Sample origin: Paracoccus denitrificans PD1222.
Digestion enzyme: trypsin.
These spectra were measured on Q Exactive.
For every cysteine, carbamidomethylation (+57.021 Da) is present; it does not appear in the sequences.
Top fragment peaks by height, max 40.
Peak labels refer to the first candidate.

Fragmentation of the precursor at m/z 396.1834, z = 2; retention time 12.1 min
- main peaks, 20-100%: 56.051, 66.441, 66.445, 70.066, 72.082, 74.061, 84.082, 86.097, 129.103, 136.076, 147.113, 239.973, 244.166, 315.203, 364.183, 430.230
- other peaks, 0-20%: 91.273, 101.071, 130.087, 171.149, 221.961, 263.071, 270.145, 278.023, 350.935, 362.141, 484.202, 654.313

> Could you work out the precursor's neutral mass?
790.352 Da, calculated as (m/z − 1.00728) × 2.

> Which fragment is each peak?
m/z 147.11: y1 +K
m/z 244.17: y2 +P
m/z 315.20: y3 +A
m/z 430.23: y4 +D
m/z 263.07: b2 +M(ox)D
m/z 362.14: b3 +V
m/z 129.10: y1-H2O
m/z 130.09: y1-NH3
m/z 484.20: b5-CH4SO
m/z 364.18: precursor-CH4SO^2+
m/z 70.07: imm. P
m/z 72.08: imm. V
m/z 84.08: imm. K-NH3

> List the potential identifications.
M(ox)DVDAPK, probability 99%